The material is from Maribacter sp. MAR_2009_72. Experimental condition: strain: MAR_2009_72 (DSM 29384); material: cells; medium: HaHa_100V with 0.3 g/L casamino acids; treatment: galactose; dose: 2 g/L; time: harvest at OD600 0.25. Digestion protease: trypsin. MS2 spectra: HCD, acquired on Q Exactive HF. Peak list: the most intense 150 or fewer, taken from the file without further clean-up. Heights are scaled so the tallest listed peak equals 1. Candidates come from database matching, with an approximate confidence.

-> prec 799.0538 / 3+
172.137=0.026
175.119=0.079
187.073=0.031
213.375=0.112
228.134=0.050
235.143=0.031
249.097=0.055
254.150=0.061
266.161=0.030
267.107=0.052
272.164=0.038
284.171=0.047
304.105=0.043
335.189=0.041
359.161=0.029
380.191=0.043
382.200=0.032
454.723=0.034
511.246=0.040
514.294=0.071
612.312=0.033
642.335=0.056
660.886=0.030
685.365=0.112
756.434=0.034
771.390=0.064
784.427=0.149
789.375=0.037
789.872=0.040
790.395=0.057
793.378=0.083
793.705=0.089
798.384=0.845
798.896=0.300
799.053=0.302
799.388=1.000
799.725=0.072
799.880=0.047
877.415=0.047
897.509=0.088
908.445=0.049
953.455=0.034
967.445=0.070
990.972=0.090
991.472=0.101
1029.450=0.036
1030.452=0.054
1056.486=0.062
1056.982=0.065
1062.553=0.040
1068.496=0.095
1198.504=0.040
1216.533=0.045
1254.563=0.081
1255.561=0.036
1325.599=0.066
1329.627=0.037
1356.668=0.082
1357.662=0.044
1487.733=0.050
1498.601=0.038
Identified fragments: 799.053 precursor+++ | 784.427 b(7)+ | 685.365 b(6)+ | 991.472 b(17)++ M+1 | 990.972 b(17)++ | 793.705 precursor-NH3+++ M+1 | 897.509 b(8)+ | 793.378 precursor-NH3+++ | 1356.668 b(12)+ | 1056.982 b(18)++ M+1 | 771.390 y(6)+ | 1056.486 b(18)++ | 642.335 y(5)+ | 1487.733 b(13)+ | 908.445 y(7)+ | 284.171 y(2)+ | 877.415 b(15)++ | 1357.662 b(12)+ M+1 | 380.191 internal HEL | 511.246 y(8)-H2O++ | 454.723 y(7)++ | 756.434 a(7)+ | 612.312 b(11)-H2O++ | 266.161 y(2)-H2O+
Ranking:
  GRELTQVLSQEDMHELNMHK [0.90]
Modified residues: none
Theoretical neutral mass: 2394.1420 Da
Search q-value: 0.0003
Precursor neutral mass: 2394.140 Da